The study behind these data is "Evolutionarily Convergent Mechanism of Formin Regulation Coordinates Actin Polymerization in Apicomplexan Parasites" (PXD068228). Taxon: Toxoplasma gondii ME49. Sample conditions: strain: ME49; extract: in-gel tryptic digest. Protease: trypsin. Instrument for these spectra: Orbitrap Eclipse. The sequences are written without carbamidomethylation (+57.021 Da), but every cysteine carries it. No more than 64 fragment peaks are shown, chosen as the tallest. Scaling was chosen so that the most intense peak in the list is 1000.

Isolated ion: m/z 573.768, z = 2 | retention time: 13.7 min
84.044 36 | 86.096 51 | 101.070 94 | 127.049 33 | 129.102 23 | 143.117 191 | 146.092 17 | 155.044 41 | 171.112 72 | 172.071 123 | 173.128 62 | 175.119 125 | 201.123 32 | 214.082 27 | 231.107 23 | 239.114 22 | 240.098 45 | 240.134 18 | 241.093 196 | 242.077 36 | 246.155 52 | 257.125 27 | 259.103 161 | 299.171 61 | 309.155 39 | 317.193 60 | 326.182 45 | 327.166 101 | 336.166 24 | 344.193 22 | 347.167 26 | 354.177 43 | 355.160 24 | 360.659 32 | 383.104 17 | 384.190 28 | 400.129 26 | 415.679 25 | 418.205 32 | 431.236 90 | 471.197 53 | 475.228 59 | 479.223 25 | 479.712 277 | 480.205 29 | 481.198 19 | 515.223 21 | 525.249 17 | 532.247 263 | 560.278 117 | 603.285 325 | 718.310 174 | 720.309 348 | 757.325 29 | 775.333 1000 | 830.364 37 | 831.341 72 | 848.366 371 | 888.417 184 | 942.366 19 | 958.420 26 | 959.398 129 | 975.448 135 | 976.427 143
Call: GLQQCENAAR
How sure: almost certain
PTMs: only the fixed ones
Chemical formula: C44H75N17O17S
Monoisotopic mass: 1145.5248 Da
Share of listed intensity explained: 41%
Bonds covered: 8 of 9
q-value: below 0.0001
Protein match: Phosphoglycerate mutase family protein (TGME49_276210, S8GJA5)
Protein positions: 504-513
Species: Toxoplasma gondii
Neutral mass: 1145.521 Da
Peak assignments: imm. E-H2O at 84.044, imm. L/I at 86.096, imm. Q at 101.070, a(2) at 143.117, b(2) at 171.112, y(1) at 175.119, y(2) at 246.155, NAA internal at 257.125, b(3) at 299.171, y(3) at 317.193, y(6)^2 at 360.659, y(7)-H2O^2 at 415.679, y(4) at 431.236, y(8)-H2O^2 at 479.712, y(8)-NH3^2 at 480.205, y(5) at 560.278, y(6) at 720.309, y(7)-H2O at 830.364, y(7)-NH3 at 831.341, y(7) at 848.366, y(8)-H2O at 958.420, y(8)-NH3 at 959.398, y(8) at 976.427
Probably mixed in: GNSLGDAGGAGDR/2 at m/z 573.76, with b(2) at 172.071, b(3) at 259.103, y(3) at 347.167, y(4) at 418.205, y(5) at 475.228, y(6) at 532.247, y(7) at 603.285, y(8) at 718.310, y(9) at 775.333, y(10) at 888.417, y(11) at 975.448